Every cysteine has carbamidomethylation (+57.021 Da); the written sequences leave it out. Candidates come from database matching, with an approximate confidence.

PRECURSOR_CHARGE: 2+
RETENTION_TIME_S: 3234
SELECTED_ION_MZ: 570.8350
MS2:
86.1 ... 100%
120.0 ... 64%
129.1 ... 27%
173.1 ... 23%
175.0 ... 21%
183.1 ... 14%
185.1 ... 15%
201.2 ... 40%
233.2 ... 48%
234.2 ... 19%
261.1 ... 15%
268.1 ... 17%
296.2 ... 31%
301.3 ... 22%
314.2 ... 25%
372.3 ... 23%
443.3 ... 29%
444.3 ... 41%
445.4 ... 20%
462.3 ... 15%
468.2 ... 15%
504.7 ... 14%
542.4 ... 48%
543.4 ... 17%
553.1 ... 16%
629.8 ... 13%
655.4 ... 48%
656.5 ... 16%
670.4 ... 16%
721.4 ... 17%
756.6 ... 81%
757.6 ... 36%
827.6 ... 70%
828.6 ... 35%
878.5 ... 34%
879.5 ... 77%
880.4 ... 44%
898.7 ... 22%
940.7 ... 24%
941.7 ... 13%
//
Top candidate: EALATLVAAGPK - 99%
Mods: none
Elemental formula: C51H89N13O16
Theoretical neutral mass: 1139.6550 Da
Error: +0.4 ppm
Explained intensity: 58%
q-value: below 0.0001
Measured neutral mass: 1139.655 Da
Order not fixed by the main ion series: E1-A2, G10-K12
Peak annotations: 86.1 imm(L/I), 129.1 y1-H2O+, 173.1 a2+, 183.1 b2-H2O+, 201.2 b2+, 296.2 b3-H2O+, 301.3 y3+, 314.2 b3+, 372.3 y4+, 443.3 y5+, 468.2 b5-H2O+, 542.4 y6+, 543.4 y6+ M+1, 655.4 y7+, 656.5 y7+ M+1, 756.6 y8+, 757.6 y8+ M+1, 827.6 y9+, 828.6 y9+ M+1, 940.7 y10+, 941.7 y10+ M+1

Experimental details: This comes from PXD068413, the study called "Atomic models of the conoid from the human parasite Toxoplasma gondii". This one is from Toxoplasma gondii. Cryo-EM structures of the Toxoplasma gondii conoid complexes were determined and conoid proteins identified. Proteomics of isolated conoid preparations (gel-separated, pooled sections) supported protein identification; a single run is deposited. enzyme=trypsin. Acquired on Orbitrap Eclipse. Low-resolution MS/MS; allow 0.5 m/z on fragment masses.